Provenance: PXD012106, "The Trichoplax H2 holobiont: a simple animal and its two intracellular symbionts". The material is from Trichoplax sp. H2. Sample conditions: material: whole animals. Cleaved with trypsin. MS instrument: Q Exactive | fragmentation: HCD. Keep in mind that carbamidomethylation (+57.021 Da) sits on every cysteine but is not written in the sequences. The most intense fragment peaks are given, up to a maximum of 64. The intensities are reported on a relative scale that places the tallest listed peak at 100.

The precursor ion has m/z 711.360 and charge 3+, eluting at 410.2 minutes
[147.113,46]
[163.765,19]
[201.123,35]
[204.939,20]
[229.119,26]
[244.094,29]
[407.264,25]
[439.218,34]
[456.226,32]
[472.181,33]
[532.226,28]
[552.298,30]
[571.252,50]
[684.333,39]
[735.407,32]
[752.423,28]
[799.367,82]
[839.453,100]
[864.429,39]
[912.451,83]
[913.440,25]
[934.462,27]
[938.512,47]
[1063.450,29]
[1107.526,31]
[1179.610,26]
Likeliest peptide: DPQMVIDIINEEEAQFLK (0.99)
Modified residues: none
Theoretical neutral mass: 2131.0507 Da
Share of listed intensity explained: 58%
From protein: Alanine--tRNA ligase (TRIADDRAFT_23916, B3RVT0)
Protein positions: 368-385
Precursor neutral mass: 2131.058 Da
Ions assigned: 147.11 y1; 407.26 y3; 735.41 y6; 864.43 y7; 1107.53 y9; 472.18 b4; 571.25 b5; 684.33 b6; 799.37 b7; 912.45 b8; 201.12 int(ID-CO); 229.12 int(ID); 244.09 int(NE); 456.23 int(PQMV)